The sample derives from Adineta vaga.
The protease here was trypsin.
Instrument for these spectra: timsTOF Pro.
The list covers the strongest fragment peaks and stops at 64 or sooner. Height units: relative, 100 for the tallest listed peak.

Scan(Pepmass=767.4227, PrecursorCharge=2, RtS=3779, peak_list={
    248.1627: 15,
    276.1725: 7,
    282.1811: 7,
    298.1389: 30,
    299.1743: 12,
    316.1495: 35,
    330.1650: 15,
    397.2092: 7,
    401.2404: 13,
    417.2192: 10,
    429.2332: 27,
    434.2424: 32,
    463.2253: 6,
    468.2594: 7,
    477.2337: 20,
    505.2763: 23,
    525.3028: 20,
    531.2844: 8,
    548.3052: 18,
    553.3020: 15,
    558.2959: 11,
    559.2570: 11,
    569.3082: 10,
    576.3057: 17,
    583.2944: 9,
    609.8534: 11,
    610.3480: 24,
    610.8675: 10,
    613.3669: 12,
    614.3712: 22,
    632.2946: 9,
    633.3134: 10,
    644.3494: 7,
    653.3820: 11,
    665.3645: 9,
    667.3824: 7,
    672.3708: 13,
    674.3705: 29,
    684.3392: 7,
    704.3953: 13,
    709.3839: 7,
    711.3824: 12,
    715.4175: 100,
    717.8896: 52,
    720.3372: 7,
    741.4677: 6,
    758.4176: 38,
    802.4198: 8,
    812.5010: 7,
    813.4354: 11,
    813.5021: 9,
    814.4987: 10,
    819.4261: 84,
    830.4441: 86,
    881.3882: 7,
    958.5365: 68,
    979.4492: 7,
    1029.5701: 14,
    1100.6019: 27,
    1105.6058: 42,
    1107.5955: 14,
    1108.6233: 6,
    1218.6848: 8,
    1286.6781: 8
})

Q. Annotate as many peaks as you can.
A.
ion	m/z
y6	715.4175
y7	830.4441
b7	819.4261
y8	958.5365
y12^2+	717.8896
y9	1105.6058
parent-H2O^2+	758.4176
b3	316.1495
y3	434.2424
b3-H2O	298.1389
y11^2+	674.3705
b4	429.2332
b10	1100.6019
y4	505.2763
int. SELF	477.2337
a5	548.3052
b5	576.3057
y2	248.1627
y9^2+	553.3020
int. SEL	330.1650
b9	1029.5701
a4	401.2404
b6	704.3953
b5-H2O	558.2959
y10^2+	609.8534
y3-NH3	417.2192
int. PIAWT	569.3082
y11-H2O^2+	665.3645
b11	1286.6781
y10	1218.6848
int. DPIA	397.2092
y12-NH3^2+	709.3839
int. PIAW	468.2594
int. PIA	282.1811
int. FK	276.1725

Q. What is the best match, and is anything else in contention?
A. VSELFKDPIAWTK (confidence 99%)

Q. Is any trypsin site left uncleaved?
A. 1 missed, following K6.